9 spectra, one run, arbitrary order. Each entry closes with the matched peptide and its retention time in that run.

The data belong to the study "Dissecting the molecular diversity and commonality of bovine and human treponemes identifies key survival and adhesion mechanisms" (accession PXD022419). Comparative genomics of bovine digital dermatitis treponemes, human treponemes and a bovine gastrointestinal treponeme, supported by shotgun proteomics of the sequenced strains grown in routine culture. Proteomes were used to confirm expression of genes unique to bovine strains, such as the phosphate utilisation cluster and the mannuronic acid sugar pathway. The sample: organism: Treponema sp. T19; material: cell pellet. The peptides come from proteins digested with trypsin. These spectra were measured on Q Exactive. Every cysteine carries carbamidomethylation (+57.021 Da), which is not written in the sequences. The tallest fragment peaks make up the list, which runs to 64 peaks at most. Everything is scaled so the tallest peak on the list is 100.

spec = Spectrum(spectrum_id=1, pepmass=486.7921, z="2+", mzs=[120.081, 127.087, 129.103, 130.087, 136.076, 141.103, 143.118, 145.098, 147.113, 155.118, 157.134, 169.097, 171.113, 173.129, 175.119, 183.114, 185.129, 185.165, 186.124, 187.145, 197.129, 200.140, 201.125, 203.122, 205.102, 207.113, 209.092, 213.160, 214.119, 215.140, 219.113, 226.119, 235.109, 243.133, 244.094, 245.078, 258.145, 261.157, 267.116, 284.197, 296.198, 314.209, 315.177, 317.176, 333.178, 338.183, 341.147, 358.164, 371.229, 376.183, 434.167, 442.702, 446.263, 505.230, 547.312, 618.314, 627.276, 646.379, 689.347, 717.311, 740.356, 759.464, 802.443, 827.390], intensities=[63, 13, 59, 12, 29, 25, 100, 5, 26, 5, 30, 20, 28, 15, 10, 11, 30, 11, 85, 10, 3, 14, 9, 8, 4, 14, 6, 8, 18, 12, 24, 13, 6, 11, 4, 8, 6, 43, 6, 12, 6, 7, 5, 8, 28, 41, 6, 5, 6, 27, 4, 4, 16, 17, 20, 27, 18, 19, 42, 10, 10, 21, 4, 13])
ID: NVIVTLGEK, 0.99
Fragment ions: 186.124 = a2; 129.103 = y1-H2O; 333.178 = y3; 147.113 = y1; 759.464 = y7; 547.312 = y5; 646.379 = y6; 214.119 = b2; 446.263 = y4; 130.087 = y1-NH3; 314.209 = internal-IVT; 258.145 = y2-H2O; 296.198 = internal-IVT-H2O; 371.229 = y7-H2O++; 315.177 = y6-NH3++
Likely interfering peptide: GIIALEDNK, 2+, precursor 486.77. Ions: 171.113 = b2; 261.157 = y2; 284.197 = b3; 376.183 = y3; 505.230 = y4; 618.314 = y5; 689.347 = y6
Retention time: 39.5 min

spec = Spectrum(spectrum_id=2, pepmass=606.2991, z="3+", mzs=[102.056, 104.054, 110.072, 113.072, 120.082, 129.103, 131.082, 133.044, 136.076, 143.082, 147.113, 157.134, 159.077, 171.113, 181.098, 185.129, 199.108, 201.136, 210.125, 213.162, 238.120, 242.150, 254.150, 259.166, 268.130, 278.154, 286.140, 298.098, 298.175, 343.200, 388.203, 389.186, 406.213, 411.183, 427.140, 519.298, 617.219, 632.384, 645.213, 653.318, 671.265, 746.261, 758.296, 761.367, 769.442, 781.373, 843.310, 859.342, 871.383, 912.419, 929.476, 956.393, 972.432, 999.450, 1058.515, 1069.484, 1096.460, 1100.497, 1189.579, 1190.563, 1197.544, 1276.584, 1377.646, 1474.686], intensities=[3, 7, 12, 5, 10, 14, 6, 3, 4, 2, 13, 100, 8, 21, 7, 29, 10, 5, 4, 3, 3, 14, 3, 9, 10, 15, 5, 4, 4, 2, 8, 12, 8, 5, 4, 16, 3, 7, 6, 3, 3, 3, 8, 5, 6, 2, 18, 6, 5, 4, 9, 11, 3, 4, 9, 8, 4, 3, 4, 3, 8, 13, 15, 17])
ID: AIGTPTSMECHIIQMK, 0.99
Fragment ions: 157.134 = a2; 185.129 = b2; 171.113 = internal-IG; 1474.686 = y12; 519.298 = y4; 1377.646 = y11; 278.154 = y2; 129.103 = y1-H2O; 242.150 = b3; 1276.584 = y10; 147.113 = y1; 389.186 = y3-NH3; 110.072 = H immonium; 268.130 = internal-PTS-H2O; 199.108 = internal-TP; 929.476 = y7; 1058.515 = y8; 388.203 = y3-H2O; 159.077 = internal-GT; 406.213 = y3; 632.384 = y5; 181.098 = internal-TP-H2O; 104.054 = M immonium; 769.442 = y6; 131.082 = internal-GT-CO; 761.367 = b14-H2O++; 286.140 = internal-PTS; 411.183 = internal-CHI; 298.098 = internal-CH; 427.140 = internal-ECH; 102.056 = E immonium; 133.044 = C(cam) immonium; 343.200 = b4
Retention time: 77.1 min

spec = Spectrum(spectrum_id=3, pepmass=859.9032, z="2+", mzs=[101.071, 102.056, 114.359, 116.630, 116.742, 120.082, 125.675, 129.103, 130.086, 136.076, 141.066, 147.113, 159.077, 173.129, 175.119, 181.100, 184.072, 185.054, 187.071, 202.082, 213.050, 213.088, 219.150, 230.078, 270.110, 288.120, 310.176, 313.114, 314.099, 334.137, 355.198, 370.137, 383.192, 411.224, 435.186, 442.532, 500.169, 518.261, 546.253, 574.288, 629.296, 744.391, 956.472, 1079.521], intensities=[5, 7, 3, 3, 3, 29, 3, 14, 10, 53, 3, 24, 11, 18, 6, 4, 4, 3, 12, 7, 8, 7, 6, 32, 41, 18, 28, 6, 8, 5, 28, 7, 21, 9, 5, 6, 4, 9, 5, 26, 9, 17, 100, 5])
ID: NDTGEFVPDGIYTYK, 0.99
Fragment ions: 956.472 = y8; 136.076 = Y immonium; 270.110 = internal-PDG; 230.078 = b2; 120.082 = F immonium; 310.176 = y2; 574.288 = y4; 147.113 = y1; 383.192 = internal-PDGI; 288.120 = internal-TGE; 744.391 = y6; 129.103 = y1-H2O; 187.071 = internal-GE; 159.077 = internal-TG; 130.086 = y1-NH3; 411.224 = y3; 314.099 = b3-NH3; 213.050 = b2-NH3; 202.082 = a2; 370.137 = b4-H2O; 213.088 = internal-PD; 102.056 = E immonium; 313.114 = b3-H2O; 334.137 = internal-GEF; 435.186 = internal-TGEF; 546.253 = internal-PDGIY; 141.066 = internal-TG-H2O
Retention time: 56.1 min

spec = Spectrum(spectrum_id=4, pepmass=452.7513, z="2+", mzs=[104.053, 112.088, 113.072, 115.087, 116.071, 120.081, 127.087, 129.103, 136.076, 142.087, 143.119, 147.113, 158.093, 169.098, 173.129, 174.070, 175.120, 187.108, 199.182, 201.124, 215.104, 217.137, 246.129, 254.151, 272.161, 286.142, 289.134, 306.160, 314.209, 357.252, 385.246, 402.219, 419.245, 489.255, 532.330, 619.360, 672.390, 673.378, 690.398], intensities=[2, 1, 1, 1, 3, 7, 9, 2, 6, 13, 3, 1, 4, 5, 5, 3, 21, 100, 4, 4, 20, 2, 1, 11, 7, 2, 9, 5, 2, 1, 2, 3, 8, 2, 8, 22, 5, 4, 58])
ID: DVASLIMR, 0.99
Fragment ions: 187.108 = a2; 690.398 = y6; 619.360 = y5; 175.120 = y1; 215.104 = b2; 254.151 = internal-ASL-H2O; 289.134 = y2-NH3; 419.245 = y3; 532.330 = y4; 272.161 = internal-ASL; 306.160 = y2; 672.390 = y6-H2O; 173.129 = internal-SL-CO; 201.124 = internal-SL; 158.093 = y1-NH3; 673.378 = y6-NH3; 402.219 = y3-NH3; 104.053 = M immonium; 286.142 = b3; 314.209 = internal-SLI; 385.246 = internal-ASLI; 112.088 = R-NH3 immonium
Retention time: 54.7 min

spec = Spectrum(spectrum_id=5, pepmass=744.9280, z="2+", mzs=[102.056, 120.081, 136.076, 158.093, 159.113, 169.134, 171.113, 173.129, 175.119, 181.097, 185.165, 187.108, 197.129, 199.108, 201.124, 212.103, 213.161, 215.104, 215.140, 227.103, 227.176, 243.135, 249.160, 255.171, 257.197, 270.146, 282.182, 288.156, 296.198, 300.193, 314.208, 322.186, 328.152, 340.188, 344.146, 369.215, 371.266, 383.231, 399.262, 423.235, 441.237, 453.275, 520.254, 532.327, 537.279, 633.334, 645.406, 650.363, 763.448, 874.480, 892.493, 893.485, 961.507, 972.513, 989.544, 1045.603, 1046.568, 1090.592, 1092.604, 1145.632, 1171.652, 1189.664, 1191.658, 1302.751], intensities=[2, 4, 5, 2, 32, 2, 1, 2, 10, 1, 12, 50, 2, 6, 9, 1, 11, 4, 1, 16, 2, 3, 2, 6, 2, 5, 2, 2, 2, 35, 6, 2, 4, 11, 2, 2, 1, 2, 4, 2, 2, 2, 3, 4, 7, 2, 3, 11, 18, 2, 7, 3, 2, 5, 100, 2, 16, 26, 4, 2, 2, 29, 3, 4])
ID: SVIVTPEILNTFR, 0.99
Fragment ions: 989.544 = y8; 187.108 = b2; 300.193 = b3; 159.113 = a2; 1189.664 = y10; 1090.592 = y9; 763.448 = y6; 227.103 = internal-PE; 185.165 = internal-VI-CO; 213.161 = internal-VI; 650.363 = y5; 340.188 = internal-PEI; 175.119 = y1; 201.124 = internal-VT; 537.279 = y4; 892.493 = y7; 199.108 = internal-TP; 314.208 = internal-IVT; 972.513 = y8-NH3; 399.262 = b4; 328.152 = internal-TPE; 1302.751 = y11; 120.081 = F immonium; 520.254 = y4-NH3; 243.135 = internal-EI; 874.480 = y7-H2O; 453.275 = internal-PEIL; 296.198 = internal-IVT-H2O; 282.182 = b3-H2O; 173.129 = internal-VT-CO; 227.176 = internal-IL; 322.186 = y2; 1171.652 = y10-H2O; 158.093 = y1-NH3; 441.237 = internal-TPEI; 423.235 = y3; 102.056 = E immonium; 633.334 = y5-NH3; 181.097 = internal-TP-H2O; 215.140 = internal-EI-CO; 171.113 = internal-TP-CO; 371.266 = a4
Retention time: 82.5 min

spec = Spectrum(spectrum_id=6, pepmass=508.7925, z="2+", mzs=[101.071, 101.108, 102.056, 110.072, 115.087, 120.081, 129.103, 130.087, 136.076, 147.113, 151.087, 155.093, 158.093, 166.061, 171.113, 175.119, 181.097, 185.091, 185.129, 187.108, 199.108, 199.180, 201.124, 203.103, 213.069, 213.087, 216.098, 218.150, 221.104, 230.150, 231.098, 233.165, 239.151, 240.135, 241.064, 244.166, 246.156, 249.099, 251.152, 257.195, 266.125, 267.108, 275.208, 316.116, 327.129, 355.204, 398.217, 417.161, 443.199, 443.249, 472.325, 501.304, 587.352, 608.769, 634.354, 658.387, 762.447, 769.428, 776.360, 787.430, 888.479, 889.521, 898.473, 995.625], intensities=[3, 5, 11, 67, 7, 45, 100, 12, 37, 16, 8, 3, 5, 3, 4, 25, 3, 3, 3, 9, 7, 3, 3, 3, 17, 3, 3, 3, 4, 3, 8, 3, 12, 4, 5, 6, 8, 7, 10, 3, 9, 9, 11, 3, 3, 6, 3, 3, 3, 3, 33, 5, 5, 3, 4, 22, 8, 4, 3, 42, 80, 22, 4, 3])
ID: KTEADLIAR, 0.99
Fragment ions: 888.479 = y8; 787.430 = y7; 472.325 = y4; 175.119 = y1; 658.387 = y6; 102.056 = E immonium; 246.156 = y2; 158.093 = y1-NH3; 101.108 = a1; 587.352 = y5; 769.428 = y7-H2O; 417.161 = internal-TEAD; 230.150 = b2; 316.116 = internal-EAD
Retention time: 25.1 min

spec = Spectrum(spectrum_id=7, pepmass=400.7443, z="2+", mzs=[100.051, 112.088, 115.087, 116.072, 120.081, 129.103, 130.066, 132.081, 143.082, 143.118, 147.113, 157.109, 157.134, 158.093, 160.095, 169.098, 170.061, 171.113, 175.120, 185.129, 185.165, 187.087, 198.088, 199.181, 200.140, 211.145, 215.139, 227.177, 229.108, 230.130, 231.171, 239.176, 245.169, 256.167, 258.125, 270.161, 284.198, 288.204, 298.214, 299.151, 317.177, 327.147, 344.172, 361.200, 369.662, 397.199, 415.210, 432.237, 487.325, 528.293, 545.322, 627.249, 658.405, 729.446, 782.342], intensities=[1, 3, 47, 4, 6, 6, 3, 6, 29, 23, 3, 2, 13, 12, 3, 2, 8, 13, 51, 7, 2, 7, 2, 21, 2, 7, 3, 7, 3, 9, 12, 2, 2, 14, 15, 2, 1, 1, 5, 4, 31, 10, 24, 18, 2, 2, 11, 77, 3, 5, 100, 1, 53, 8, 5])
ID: AALLAWR, 0.99
Fragment ions: 545.322 = y4; 432.237 = y3; 658.405 = y5; 175.120 = y1; 115.087 = a2; 143.082 = b2; 344.172 = y2-NH3; 199.181 = internal-LL-CO; 361.200 = y2; 258.125 = internal-AW; 256.167 = b3; 157.134 = internal-AL-CO; 158.093 = y1-NH3; 415.210 = y3-NH3; 230.130 = internal-AW-CO; 729.446 = y6; 185.129 = internal-AL; 227.177 = internal-LL; 298.214 = internal-ALL; 528.293 = y4-NH3; 112.088 = R-NH3 immonium; 157.109 = y1-H2O
Retention time: 49.4 min

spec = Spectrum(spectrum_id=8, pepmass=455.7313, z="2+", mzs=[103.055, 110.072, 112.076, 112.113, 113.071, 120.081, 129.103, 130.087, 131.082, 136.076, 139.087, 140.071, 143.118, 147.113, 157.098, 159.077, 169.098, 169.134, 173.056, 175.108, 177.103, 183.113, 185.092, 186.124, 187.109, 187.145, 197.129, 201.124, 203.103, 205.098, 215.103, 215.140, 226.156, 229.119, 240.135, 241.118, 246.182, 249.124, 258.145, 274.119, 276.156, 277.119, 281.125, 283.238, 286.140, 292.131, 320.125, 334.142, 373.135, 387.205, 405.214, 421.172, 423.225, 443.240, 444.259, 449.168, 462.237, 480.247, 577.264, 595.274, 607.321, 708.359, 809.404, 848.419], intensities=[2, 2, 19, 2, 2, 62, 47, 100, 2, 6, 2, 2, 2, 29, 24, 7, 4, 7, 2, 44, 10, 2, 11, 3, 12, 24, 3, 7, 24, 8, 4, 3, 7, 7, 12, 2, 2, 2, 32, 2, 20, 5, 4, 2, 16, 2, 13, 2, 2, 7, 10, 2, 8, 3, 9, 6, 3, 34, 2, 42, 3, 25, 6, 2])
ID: TTIDGFEK, 0.99
Fragment ions: 130.087 = y1-NH3; 120.081 = F immonium; 129.103 = y1-H2O; 175.108 = a2; 595.274 = y5; 480.247 = y4; 258.145 = y2-H2O; 147.113 = y1; 708.359 = y6; 187.145 = internal-TI-CO; 203.103 = b2; 276.156 = y2; 286.140 = internal-IDG; 320.125 = internal-DGF; 185.092 = b2-H2O; 405.214 = y3-H2O; 177.103 = internal-GF-CO; 205.098 = internal-GF; 423.225 = y3; 229.119 = internal-ID; 201.124 = internal-ID-CO; 449.168 = internal-DGFE; 809.404 = y7; 277.119 = internal-FE; 197.129 = internal-TI-H2O; 215.140 = internal-TI; 462.237 = y4-H2O; 577.264 = y5-H2O; 249.124 = internal-FE-CO; 334.142 = internal-GFE; 173.056 = internal-DG
Retention time: 33.0 min

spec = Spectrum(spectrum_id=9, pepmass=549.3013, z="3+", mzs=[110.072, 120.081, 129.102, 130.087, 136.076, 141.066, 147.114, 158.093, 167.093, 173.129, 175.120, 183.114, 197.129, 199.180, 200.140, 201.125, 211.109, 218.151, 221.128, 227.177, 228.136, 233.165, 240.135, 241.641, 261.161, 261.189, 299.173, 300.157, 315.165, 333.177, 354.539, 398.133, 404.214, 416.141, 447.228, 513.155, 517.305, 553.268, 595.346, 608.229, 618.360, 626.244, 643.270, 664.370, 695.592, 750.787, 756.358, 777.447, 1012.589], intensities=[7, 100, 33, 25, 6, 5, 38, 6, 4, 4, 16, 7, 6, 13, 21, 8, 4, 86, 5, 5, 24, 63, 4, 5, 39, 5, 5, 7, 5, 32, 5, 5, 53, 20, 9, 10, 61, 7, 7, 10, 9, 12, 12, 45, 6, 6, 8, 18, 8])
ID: LNAGDGDLLLFIADAK, 0.99
Fragment ions: 120.081 = F immonium; 218.151 = y2; 233.165 = internal-LF-CO; 517.305 = y5; 404.214 = y4; 664.370 = y6; 261.161 = internal-LF; 147.114 = y1; 129.102 = y1-H2O; 333.177 = y3; 130.087 = y1-NH3; 228.136 = b2; 200.140 = a2; 777.447 = y7; 199.180 = internal-LL-CO; 626.244 = b7-NH3; 643.270 = b7; 447.228 = internal-FIAD; 201.125 = y2-NH3; 756.358 = b8; 300.157 = internal-IAD; 299.173 = b3; 315.165 = y3-H2O; 227.177 = internal-LL; 167.093 = y3++; 211.109 = b2-NH3
Retention time: 92.0 min